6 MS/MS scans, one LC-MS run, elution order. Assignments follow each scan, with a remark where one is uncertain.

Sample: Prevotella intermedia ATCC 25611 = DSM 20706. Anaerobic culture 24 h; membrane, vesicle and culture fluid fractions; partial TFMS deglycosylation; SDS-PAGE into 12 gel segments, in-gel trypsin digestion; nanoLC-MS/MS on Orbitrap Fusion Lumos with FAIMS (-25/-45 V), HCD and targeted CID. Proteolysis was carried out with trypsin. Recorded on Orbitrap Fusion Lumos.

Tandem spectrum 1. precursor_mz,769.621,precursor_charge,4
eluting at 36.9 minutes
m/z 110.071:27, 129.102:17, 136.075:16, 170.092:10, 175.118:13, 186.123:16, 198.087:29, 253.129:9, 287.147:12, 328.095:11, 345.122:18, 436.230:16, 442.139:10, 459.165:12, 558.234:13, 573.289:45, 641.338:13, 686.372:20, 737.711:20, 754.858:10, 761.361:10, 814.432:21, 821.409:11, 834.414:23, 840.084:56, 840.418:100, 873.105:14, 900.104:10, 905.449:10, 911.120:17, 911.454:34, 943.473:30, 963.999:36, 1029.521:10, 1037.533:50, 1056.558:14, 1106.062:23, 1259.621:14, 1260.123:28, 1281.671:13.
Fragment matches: 175.118 -> y1, 436.230 -> y3, 573.289 -> y4, 287.147 -> y4(2+), 686.372 -> y5, 814.432 -> y6, 943.473 -> y7, 1056.558 -> y8, 1281.671 -> y10, 641.338 -> y10(2+), 963.999 -> y15(2+), 1037.533 -> y16(2+), 1106.062 -> y17(2+), 737.711 -> y17(3+), 1259.621 -> y20(2+), 840.084 -> y20(3+), 873.105 -> y21(3+), 911.120 -> y22(3+), 198.087 -> b2, 345.122 -> b3, 459.165 -> b4, 558.234 -> b5, 328.095 -> b3-17, 442.139 -> b4-17, 170.092 -> a2, 110.071 -> Imm-H, 136.075 -> Imm-Y, 840.418 -> y20(3+) iso1, 911.454 -> y22(3+) iso1, 1260.123 -> y20(2+) iso1
Putative peptide: (+26.02)-NGM(+15.99)NVGSYHFYRPQTPQLEQLHNFR
Assignment confidence: strong, 90%

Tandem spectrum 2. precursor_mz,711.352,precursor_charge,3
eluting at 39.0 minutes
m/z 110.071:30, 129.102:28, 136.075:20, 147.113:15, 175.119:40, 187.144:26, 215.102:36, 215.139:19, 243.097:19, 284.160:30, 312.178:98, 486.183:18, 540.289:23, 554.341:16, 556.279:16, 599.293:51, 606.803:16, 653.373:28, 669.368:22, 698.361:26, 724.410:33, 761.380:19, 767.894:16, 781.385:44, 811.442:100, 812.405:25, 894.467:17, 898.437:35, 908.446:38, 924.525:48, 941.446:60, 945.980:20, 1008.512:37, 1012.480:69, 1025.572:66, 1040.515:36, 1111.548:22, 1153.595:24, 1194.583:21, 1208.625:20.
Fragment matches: 175.119 -> y1, 599.293 -> y4, 698.361 -> y5, 812.405 -> y6, 941.446 -> y7, 1040.515 -> y8, 1153.595 -> y9, 243.097 -> b2, 486.183 -> b4, 215.102 -> a2, 110.071 -> Imm-H, 136.075 -> Imm-Y
Putative peptide: (+26.02)-ESNELHDKLVENVNYFR
Assignment confidence: strong, 85%

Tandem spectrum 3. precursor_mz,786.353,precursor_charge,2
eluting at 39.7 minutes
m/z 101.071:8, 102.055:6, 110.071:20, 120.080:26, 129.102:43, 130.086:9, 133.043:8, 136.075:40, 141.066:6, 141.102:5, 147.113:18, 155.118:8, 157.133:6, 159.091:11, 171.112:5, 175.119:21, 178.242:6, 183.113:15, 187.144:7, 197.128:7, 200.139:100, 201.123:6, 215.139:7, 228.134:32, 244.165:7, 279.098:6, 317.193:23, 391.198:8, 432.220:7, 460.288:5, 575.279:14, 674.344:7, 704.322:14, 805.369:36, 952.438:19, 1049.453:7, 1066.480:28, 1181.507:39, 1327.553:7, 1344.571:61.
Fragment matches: 175.119 -> y1, 317.193 -> y3, 432.220 -> y4, 575.279 -> y5, 704.322 -> y6, 805.369 -> y7, 952.438 -> y8, 1066.480 -> y9, 1181.507 -> y10, 1344.571 -> y11, 228.134 -> b2, 391.198 -> b3, 1049.453 -> y9-17, 1327.553 -> y11-17, 200.139 -> a2, 279.098 -> int(YD), 102.055 -> Imm-E, 120.080 -> Imm-F, 136.075 -> Imm-Y
Putative peptide: NIYDNFTEE(+14.02)DAAR
Assignment confidence: strong, 85%

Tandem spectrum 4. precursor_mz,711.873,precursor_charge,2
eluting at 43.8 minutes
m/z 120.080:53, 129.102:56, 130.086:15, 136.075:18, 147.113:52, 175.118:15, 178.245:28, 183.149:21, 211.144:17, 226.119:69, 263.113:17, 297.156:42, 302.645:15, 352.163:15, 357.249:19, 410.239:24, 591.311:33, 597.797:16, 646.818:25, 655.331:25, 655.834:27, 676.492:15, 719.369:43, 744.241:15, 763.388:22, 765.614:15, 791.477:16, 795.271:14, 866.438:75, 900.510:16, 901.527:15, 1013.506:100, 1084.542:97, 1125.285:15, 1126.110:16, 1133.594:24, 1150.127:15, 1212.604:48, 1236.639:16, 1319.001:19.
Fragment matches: 175.118 -> y1, 591.311 -> y5, 719.369 -> y6, 866.438 -> y7, 1013.506 -> y8, 1084.542 -> y9, 1212.604 -> y10, 655.331 -> y11(2+), 211.144 -> b2, 410.239 -> b4, 597.797 -> y10-18(2+), 646.818 -> y11-17(2+), 183.149 -> a2, 226.119 -> int(PQ), 297.156 -> int(PQA), 120.080 -> Imm-F, 655.834 -> y11(2+) iso1
Putative peptide: LPQAFFQE(+14.02)VSSR
Assignment confidence: strong, 85%

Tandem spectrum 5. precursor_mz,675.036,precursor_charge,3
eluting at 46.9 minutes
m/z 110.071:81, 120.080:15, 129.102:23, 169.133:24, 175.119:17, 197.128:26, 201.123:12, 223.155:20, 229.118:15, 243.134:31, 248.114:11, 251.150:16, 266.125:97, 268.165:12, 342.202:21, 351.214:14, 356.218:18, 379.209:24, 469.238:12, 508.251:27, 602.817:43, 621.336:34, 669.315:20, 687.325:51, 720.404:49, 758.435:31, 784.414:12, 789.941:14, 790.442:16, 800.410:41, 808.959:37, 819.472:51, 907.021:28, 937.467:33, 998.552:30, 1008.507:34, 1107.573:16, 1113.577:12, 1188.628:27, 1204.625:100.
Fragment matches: 175.119 -> y1, 687.325 -> y4, 800.410 -> y5, 937.467 -> y6, 469.238 -> y6(2+), 1008.507 -> y7, 1107.573 -> y8, 1204.625 -> y9, 602.817 -> y9(2+), 266.125 -> b3, 379.209 -> b4, 508.251 -> b5, 621.336 -> b6, 720.404 -> b7, 819.472 -> b8, 669.315 -> y4-18, 248.114 -> b3-18, 351.214 -> a4, 169.133 -> int(VP-28), 197.128 -> int(VP), 223.155 -> int(HI-28), 243.134 -> int(IE), 251.150 -> int(HI), 268.165 -> int(PVA), 342.202 -> int(ELV), 356.218 -> int(IEL), 110.071 -> Imm-H, 120.080 -> Imm-F
Putative peptide: AGHIELVVPVAHIW(+15.99)YFR
Assignment confidence: moderate, 75%

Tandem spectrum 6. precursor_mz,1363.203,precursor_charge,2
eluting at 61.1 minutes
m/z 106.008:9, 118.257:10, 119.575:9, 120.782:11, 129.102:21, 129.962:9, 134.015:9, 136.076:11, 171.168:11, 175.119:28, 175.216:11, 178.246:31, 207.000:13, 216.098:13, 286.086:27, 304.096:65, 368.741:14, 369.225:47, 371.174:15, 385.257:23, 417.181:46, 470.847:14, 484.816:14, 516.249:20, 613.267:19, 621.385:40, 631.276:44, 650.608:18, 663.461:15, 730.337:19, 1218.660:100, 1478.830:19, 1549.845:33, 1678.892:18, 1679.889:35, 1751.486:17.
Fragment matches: 175.119 -> y1, 385.257 -> y3, 621.385 -> y5, 1218.660 -> y11, 1549.845 -> y14, 1678.892 -> y15, 304.096 -> b3, 417.181 -> b4, 516.249 -> b5, 631.276 -> b6, 730.337 -> b7, 286.086 -> b3-18, 613.267 -> b6-18, 216.098 -> int(SQ)
Putative peptide: (+42.01)-GGM(+15.99)IVDVFGIEAFLPGSQIDVHPIR
Assignment confidence: strong, 90%